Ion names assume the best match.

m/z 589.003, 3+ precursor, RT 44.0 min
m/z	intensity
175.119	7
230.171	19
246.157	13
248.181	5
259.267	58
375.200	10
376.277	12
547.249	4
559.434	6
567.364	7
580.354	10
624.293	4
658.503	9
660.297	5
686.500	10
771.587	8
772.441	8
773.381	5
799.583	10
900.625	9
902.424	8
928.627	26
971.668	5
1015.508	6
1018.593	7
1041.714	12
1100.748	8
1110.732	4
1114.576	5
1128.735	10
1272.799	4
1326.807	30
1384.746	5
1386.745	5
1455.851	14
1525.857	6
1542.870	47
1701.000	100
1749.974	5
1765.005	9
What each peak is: 175.119 y(1) | 246.157 y(2) | 375.200 y(3) | 686.500 b(2) | 799.583 b(3) | 928.627 b(4) | 1041.714 b(5) | 1128.735 b(6) | 660.297 y(6)-CH4SO | 773.381 y(7)-CH4SO | 902.424 y(8)-CH4SO | 1015.508 y(9)-CH4SO | 1114.576 y(10)-CH4SO | 1110.732 b(6)-H2O | 1326.807 b(8)-CH4SO | 1455.851 b(9)-CH4SO | 559.434 a(1) | 658.503 a(2) | 771.587 a(3) | 900.625 a(4) | 1100.748 a(6) | 1765.005 precursor | 230.171 intact tag
Likeliest peptide: [+229.1629]-K[+229.1629]VIELSM[+15.9949]DEAR (confident)
Elemental formula: C70[13C]8H135N17[15N]2O24S
Calculated mass: 1763.9857 Da
Intensity explained: 45%
Bonds covered: 8 of 10
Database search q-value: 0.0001
Source protein: Negative regulator of genetic competence ClpC/MecB (clpC, P37571)
Protein's organism: Bacillus subtilis
Measured neutral mass: 1763.987 Da

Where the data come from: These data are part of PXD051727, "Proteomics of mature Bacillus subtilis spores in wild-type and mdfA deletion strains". Organism of origin: Bacillus subtilis PY79. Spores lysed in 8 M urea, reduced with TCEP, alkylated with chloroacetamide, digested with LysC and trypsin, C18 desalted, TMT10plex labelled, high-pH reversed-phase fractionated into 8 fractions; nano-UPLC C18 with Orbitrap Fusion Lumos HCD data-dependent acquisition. Sample conditions: strain: PY79; material: mature spores; extract: high pH reversed-phase peptide fraction; fraction: 3. Peptides were generated by digestion with trypsin.